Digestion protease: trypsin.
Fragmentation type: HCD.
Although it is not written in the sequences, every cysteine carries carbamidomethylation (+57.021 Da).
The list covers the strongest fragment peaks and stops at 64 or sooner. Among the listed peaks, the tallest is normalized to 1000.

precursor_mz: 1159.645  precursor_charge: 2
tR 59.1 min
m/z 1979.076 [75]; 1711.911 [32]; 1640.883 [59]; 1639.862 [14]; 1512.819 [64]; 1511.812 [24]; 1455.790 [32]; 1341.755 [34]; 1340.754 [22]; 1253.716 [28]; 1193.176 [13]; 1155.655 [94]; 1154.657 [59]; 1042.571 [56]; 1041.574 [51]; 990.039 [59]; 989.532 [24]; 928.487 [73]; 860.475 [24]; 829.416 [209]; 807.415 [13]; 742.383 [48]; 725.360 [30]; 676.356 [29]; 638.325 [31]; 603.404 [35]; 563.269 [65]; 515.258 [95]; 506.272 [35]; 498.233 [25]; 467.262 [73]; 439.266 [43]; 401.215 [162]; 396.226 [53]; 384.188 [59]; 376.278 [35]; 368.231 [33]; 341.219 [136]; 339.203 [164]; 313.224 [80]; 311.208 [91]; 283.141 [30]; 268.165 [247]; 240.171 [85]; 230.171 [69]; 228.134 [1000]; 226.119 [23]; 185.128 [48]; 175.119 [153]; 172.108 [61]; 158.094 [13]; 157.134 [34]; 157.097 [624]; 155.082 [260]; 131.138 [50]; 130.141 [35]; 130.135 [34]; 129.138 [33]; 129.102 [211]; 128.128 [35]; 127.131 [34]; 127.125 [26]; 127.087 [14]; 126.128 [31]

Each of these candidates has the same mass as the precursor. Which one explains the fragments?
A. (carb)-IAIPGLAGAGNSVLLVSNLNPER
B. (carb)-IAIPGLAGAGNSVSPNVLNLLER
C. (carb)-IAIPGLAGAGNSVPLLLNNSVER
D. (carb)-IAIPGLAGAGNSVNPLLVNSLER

(carb)-IAIPGLAGAGNSVLLVSNLNPER, listed as A. Per candidate, the matched b and y ions number 15 for A, 10 for B, 10 for C and 10 for D.

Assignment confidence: confident
Fragment assignments: 127.087 int. PG-CO, 129.102 a1, 155.082 int. PG, 157.097 b1, 157.134 int. AI-CO, 158.094 y1-NH3, 175.119 y1, 185.128 int. AI, 228.134 b2, 268.165 int. IPG, 313.224 a3, 339.203 int. AIPG, 341.219 b3, 384.188 y3-NH3, 396.226 int. PGLAG, 401.215 y3, 467.262 int. PGLAGA, 498.233 y4-NH3, 515.258 y4, 725.360 y6-NH3, 742.383 y6, 829.416 y7, 928.487 y8, 989.532 y20++, 1041.574 y9, 1042.571 y9 isotope, 1154.657 y10, 1253.716 y11, 1340.754 y12, 1341.755 y12 isotope, 1511.812 y14